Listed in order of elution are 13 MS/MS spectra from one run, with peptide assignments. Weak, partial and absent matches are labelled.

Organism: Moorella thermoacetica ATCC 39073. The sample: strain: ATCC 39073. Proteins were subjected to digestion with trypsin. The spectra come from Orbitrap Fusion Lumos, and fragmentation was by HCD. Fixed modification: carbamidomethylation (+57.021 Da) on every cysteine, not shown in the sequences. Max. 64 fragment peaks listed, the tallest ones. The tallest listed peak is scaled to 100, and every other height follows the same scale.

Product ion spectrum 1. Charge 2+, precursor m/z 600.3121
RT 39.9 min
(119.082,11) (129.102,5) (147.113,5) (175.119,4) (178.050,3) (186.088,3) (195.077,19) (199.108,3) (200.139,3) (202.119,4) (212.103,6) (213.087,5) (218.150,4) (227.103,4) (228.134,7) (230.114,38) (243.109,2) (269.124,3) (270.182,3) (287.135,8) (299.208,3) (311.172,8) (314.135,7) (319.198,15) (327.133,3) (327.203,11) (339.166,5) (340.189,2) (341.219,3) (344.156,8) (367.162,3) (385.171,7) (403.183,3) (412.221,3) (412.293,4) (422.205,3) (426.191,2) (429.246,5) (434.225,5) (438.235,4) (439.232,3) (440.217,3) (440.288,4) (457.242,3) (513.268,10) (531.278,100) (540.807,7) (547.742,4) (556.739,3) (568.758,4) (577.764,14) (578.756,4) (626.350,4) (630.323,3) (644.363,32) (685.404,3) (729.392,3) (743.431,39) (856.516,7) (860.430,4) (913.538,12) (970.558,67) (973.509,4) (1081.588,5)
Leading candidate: PELMVTPEQR - speculative
Ion assignments: 175.119 y1+ | 630.323 y5+ | 729.392 y6+ | 860.430 y7+ | 973.509 y8+ | 227.103 b2+ | 340.189 b3+ | 422.205 y7-NH3++ | 199.108 a2+

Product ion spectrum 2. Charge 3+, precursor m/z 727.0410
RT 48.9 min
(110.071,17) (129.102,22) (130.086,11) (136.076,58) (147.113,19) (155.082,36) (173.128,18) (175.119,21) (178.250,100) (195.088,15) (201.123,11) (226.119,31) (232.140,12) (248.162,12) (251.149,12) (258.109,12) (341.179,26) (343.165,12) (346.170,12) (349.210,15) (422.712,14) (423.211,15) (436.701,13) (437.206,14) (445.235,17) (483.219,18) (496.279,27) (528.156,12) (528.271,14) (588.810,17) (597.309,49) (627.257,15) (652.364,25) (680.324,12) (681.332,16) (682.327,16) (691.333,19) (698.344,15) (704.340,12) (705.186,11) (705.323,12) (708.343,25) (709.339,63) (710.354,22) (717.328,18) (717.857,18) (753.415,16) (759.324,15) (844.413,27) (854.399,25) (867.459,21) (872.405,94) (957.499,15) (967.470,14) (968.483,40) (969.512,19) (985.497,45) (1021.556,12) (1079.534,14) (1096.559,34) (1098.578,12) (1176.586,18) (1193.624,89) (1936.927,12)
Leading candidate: IHGHTYYIPGATNTGVFTTK at M+1 - firm
Modified residues: none; Molecular formula: C100H148N26O29; Explained intensity: 63%
Ion assignments: 147.113 y1+ | 248.162 y2+ | 349.210 y3+ | 496.279 y4+ | 652.364 y6+ | 753.415 y7+ | 867.459 y8+ | 1096.559 y11+ | 1193.624 y12+ | 597.309 y12++ | 251.149 b2+ | 445.235 b4+ | 709.339 b6+ | 872.405 b7+ | 436.701 b7++ | 985.497 b8+ | 129.102 y1-H2O+ | 130.086 y1-NH3+ | 1079.534 y11-NH3+ | 1176.586 y12-NH3+ | 588.810 y12-NH3++ | 528.271 b5-H2O+ | 691.333 b6-H2O+ | 346.170 b6-H2O++ | 854.399 b7-H2O+ | 967.470 b8-H2O+ | 704.340 b13-H2O++ | 844.413 a7+ | 957.499 a8+ | 155.082 internal PG | 195.088 internal HG | 226.119 internal PGA | 110.071 imm(H) | 136.076 imm(Y) | 437.206 b7++ isotope

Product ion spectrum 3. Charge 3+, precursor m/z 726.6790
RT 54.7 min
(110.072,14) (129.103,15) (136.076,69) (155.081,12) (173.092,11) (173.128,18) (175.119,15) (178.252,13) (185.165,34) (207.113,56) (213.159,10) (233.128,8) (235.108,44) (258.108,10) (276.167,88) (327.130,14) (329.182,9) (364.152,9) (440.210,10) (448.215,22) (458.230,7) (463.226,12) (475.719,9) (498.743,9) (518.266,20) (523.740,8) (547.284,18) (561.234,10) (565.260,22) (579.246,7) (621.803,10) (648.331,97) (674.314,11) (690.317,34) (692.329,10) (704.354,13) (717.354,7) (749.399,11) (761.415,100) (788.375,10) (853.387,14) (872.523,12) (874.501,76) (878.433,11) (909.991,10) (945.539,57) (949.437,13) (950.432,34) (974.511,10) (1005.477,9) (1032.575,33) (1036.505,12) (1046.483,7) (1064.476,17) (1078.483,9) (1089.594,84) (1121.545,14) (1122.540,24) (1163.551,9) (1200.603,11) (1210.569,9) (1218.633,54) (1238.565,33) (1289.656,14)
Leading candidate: QAYLQMAHAVNPYGDGQASR at M+1 - good
Modified residues: none; Molecular formula: C93H141N29O30S; Explained intensity: 20%
Ion assignments: 175.119 y1+ | 518.266 y5+ | 690.317 y7+ | 853.387 y8+ | 950.432 y9+ | 475.719 y9++ | 1064.476 y10+ | 1163.551 y11+ | 523.740 y10-H2O++ | 788.375 b7-H2O+ | 463.226 b8-H2O++ | 498.743 b9-H2O++ | 1210.569 b11-NH3+ | 949.437 b18-H2O++ | 110.072 imm(H) | 136.076 imm(Y)

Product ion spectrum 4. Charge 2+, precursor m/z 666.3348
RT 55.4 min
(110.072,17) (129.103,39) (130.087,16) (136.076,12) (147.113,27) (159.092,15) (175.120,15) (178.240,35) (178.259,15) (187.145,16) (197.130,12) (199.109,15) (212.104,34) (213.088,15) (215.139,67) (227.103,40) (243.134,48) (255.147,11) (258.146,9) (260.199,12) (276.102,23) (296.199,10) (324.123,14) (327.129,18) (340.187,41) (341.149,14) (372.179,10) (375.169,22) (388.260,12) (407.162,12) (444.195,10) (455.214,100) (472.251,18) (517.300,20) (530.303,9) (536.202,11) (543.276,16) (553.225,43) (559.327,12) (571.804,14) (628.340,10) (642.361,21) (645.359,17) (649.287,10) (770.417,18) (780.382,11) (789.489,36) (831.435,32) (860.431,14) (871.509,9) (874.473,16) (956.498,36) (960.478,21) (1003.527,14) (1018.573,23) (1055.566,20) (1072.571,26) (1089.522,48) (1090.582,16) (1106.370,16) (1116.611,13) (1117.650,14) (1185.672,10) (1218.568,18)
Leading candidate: LEEEWQELQK - good
Modified residues: none; Molecular formula: C59H90N14O21; Explained intensity: 30%
Ion assignments: 147.113 y1+ | 388.260 y3+ | 517.300 y4+ | 645.359 y5+ | 831.435 y6+ | 960.478 y7+ | 1089.522 y8+ | 1218.568 y9+ | 243.134 b2+ | 372.179 b3+ | 129.103 y1-H2O+ | 130.087 y1-NH3+ | 258.146 y2-NH3+ | 628.340 y5-NH3+ | 215.139 a2+ | 159.092 imm(W)

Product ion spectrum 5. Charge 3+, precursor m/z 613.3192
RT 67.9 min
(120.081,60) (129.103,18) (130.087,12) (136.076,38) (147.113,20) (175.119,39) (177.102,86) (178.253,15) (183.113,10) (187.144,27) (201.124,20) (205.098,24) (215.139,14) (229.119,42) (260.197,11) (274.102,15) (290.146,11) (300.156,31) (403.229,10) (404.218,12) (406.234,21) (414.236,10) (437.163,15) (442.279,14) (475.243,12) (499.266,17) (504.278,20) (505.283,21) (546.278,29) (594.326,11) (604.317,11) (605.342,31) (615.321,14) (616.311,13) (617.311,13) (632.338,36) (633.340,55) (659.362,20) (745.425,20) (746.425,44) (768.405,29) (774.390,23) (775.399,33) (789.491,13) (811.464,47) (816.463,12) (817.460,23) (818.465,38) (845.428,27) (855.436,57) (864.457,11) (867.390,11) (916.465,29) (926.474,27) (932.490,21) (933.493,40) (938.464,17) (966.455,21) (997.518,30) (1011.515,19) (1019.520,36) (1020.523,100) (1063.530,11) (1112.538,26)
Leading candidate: KN(deam)GIPTYFAADIAYHR - good
Modified residues: deamidation on N2; Molecular formula: C85H124N22O24; Explained intensity: 23%
Ion assignments: 175.119 y1+ | 475.243 y3+ | 546.278 y4+ | 659.362 y5+ | 774.390 y6+ | 845.428 y7+ | 916.465 y8+ | 1063.530 y9+ | 414.236 b4+ | 775.399 b7+ | 594.326 b6-H2O+ | 300.156 internal ADI | 120.081 imm(F) | 136.076 imm(Y)

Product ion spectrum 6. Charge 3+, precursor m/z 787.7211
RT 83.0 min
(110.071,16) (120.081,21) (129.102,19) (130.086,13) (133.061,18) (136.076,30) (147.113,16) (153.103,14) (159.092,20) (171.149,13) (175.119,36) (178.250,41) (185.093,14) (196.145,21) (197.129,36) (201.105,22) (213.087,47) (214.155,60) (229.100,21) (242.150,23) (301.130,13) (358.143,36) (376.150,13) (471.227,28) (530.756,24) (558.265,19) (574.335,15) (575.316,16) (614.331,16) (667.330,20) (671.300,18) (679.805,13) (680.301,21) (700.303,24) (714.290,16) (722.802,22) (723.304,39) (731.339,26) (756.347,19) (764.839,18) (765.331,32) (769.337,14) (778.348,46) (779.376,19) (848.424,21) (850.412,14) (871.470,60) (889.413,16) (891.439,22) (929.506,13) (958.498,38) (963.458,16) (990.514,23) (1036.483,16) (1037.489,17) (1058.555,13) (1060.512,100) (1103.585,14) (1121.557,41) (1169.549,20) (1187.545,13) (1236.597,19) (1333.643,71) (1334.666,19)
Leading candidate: YHSLIVDEETLPDCLEVTAR at M+1 - good
Modified residues: only the fixed ones; Molecular formula: C102H162N26O36S; Explained intensity: 19%
Ion assignments: 175.119 y1+ | 575.316 y5+ | 848.424 y7+ | 963.458 y8+ | 1060.512 y9+ | 530.756 y9++ | 301.130 b2+ | 614.331 b5+ | 1169.549 b10-H2O+ | 110.071 imm(H) | 136.076 imm(Y)

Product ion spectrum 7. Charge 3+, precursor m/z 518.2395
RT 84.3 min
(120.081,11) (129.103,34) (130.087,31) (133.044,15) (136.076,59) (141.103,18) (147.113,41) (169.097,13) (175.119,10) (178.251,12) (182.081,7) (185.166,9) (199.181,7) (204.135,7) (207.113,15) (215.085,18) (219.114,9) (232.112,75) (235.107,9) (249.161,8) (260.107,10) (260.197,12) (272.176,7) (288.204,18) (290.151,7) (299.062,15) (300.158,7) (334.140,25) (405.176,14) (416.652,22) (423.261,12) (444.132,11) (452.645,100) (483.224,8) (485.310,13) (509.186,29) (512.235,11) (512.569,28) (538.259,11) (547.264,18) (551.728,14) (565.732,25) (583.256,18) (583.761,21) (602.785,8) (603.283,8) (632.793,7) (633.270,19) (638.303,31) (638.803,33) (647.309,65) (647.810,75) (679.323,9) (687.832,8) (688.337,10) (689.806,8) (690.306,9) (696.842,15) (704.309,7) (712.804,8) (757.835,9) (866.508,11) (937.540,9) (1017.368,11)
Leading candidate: CVAEYGADLIYLK with a calcium ion in place of two protons (+37.947 Da) (unlocalised) - good
Taxon: Moorella thermoacetica
Ion assignments: 147.113 y1+ | 260.197 y2+ | 423.261 y3+ | 547.264 y9++ | 647.309 y11++ | 696.842 y12++ | 260.107 b2+ | 1017.368 b9+ | 129.103 y1-H2O+ | 130.087 y1-NH3+ | 538.259 y9-H2O++ | 602.785 y10-H2O++ | 603.283 y10-NH3++ | 638.303 y11-H2O++ | 687.832 y12-H2O++ | 688.337 y12-NH3++ | 133.044 a1+ | 232.112 a2+ | 512.235 precursor-H2O+++ | 512.569 precursor-NH3+++ | 300.158 internal VAE | 136.076 imm(Y) | 638.803 y11-H2O++ isotope | 647.810 y11++ isotope

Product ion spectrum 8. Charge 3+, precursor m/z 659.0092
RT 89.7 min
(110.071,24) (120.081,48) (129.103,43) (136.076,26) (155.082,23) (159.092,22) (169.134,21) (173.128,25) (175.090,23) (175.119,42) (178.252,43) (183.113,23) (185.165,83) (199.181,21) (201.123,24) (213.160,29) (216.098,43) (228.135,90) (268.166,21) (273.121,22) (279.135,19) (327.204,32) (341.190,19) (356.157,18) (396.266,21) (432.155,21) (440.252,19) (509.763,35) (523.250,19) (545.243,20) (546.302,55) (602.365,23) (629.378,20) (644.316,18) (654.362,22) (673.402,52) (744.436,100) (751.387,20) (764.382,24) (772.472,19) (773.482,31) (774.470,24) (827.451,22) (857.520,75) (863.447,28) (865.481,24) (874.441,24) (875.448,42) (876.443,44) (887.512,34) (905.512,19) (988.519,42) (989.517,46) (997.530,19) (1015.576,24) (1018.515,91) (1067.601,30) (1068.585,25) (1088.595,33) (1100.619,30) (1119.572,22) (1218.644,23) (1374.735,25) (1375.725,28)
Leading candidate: VIDAGGMIVTPGLIDMHVH - good
Modified residues: none; Molecular formula: C87H143N23O25S2; Explained intensity: 18%
Ion assignments: 523.250 y4+ | 1018.515 y9+ | 509.763 y9++ | 1119.572 y10+ | 1218.644 y11+ | 213.160 b2+ | 644.316 b7+ | 751.387 y14-H2O++ | 185.165 a2+ | 110.071 imm(H)

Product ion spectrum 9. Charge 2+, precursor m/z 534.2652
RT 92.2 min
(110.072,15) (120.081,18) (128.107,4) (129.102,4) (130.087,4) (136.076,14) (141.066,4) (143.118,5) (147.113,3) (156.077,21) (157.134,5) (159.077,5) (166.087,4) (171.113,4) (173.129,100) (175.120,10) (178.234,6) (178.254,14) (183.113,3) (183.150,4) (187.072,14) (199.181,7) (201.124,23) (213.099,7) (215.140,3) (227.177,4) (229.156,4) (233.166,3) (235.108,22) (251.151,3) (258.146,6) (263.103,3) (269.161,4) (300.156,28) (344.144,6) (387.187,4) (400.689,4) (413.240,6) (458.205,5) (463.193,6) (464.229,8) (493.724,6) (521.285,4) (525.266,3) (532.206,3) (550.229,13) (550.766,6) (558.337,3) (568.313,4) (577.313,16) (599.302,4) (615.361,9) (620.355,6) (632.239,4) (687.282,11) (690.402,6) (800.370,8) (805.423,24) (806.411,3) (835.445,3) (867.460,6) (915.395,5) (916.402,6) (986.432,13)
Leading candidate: DFDLLTMGR - good
Modified residues: none; Molecular formula: C46H74N12O15S; Explained intensity: 18%
Ion assignments: 175.120 y1+ | 464.229 y4+ | 577.313 y5+ | 690.402 y6+ | 805.423 y7+ | 263.103 b2+ | 235.108 a2+ | 120.081 imm(F)

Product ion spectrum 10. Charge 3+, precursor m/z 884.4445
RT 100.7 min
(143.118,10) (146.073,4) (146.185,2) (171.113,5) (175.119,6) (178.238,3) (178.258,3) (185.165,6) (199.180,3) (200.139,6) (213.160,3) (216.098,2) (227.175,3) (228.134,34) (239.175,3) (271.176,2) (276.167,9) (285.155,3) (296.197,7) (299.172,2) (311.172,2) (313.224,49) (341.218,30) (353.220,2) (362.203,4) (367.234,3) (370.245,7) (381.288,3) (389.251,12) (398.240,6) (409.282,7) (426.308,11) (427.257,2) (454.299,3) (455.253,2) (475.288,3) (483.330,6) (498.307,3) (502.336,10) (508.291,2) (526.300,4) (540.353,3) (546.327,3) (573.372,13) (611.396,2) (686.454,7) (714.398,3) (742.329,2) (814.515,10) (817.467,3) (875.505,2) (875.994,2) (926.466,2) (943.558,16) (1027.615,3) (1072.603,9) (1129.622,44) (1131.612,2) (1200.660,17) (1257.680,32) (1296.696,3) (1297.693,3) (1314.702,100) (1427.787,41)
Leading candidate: LVSQETGMPVNMAEDPLTAVAIGTGK plus a sodium ion in place of a proton (+21.982 Da), site not determined - tentative
Ion assignments: 362.203 y4+ | 475.288 y5+ | 546.327 y6+ | 1027.615 y11+ | 213.160 b2+ | 185.165 a2+

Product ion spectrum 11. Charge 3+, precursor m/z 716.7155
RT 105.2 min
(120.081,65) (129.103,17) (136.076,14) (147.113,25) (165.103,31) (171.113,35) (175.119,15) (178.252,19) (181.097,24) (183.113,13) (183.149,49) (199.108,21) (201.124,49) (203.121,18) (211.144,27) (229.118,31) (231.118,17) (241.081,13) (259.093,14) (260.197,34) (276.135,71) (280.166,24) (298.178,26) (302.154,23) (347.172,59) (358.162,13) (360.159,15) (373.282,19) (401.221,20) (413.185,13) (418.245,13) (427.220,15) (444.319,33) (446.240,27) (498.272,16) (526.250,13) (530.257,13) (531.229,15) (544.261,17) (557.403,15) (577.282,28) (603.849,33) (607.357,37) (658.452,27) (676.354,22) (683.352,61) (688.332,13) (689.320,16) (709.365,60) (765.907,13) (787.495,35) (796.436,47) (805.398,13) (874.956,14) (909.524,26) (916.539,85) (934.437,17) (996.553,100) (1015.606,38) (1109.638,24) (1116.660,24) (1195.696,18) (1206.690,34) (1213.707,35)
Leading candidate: FQAVMVEEPTVEETIAILK at M+1 - firm
Modified residues: none; Molecular formula: C97H159N21O31S; Explained intensity: 62%
Ion assignments: 147.113 y1+ | 260.197 y2+ | 373.282 y3+ | 444.319 y4+ | 557.403 y5+ | 658.452 y6+ | 787.495 y7+ | 916.539 y8+ | 1015.606 y9+ | 1116.660 y10+ | 1213.707 y11+ | 607.357 y11++ | 276.135 b2+ | 347.172 b3+ | 446.240 b4+ | 577.282 b5+ | 676.354 b6+ | 805.398 b7+ | 934.437 b8+ | 129.103 y1-H2O+ | 1195.696 y11-H2O+ | 418.245 a4+ | 171.113 internal AV | 181.097 internal PT-H2O | 183.113 internal TV-H2O | 199.108 internal PT | 201.124 internal TV | 203.121 internal VM-CO | 229.118 internal VE | 231.118 internal VM | 241.081 internal EE-H2O | 259.093 internal EE | 280.166 internal PTV-H2O | 298.178 internal PTV | 302.154 internal AVM | 358.162 internal VEE | 360.159 internal MVE | 401.221 internal AVMV | 427.220 internal EPTV | 120.081 imm(F)

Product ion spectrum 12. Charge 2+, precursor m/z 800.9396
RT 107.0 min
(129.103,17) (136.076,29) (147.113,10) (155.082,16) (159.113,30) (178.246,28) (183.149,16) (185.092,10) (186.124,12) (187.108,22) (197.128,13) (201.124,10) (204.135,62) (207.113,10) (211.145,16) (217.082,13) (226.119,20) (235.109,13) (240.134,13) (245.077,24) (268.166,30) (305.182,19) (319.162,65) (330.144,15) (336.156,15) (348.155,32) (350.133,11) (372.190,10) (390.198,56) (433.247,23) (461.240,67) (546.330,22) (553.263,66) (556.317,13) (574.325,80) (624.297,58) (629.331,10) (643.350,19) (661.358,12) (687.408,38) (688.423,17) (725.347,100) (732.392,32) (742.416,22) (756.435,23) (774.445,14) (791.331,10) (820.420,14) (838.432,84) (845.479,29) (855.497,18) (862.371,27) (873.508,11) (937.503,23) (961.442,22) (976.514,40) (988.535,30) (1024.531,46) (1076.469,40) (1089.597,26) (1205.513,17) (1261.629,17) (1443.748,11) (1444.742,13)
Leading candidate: GWGPLLMLGQEITGK at M+1 - good
Modified residues: none; Molecular formula: C73H118N18O20S; Explained intensity: 16%
Ion assignments: 147.113 y1+ | 204.135 y2+ | 305.182 y3+ | 732.392 y7+ | 845.479 y8+ | 976.514 y9+ | 1089.597 y10+ | 129.103 y1-H2O+ | 186.124 y2-H2O+ | 187.108 y2-NH3+

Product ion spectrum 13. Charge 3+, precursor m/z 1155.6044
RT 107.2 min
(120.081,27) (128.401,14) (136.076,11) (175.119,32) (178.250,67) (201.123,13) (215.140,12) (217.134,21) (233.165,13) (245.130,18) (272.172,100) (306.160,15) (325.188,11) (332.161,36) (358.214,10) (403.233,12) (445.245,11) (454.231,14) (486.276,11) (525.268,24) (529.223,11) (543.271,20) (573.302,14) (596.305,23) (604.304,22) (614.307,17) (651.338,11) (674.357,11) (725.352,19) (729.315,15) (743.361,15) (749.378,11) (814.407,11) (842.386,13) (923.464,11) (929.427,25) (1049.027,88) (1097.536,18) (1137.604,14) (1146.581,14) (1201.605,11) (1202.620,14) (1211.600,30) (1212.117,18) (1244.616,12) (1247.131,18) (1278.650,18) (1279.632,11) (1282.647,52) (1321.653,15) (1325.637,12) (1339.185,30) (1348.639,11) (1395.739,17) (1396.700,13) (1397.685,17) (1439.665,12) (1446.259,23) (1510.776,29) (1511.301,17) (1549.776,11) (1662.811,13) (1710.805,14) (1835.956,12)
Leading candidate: SPFIQTLIAALPDGTAIYNRPESTITNWAFR at M+1 - good
Modified residues: none; Molecular formula: C159H243N41O46; Explained intensity: 36%
Ion assignments: 175.119 y1+ | 1321.653 y11+ | 1049.027 y18++ | 1211.600 y21++ | 1247.131 y22++ | 1282.647 y23++ | 1339.185 y24++ | 1395.739 y25++ | 1446.259 y26++ | 332.161 b3+ | 445.245 b4+ | 573.302 b5+ | 674.357 b6+ | 1097.536 y19-H2O++ | 1202.620 y21-H2O++ | 358.214 internal PFI | 120.081 imm(F) | 136.076 imm(Y)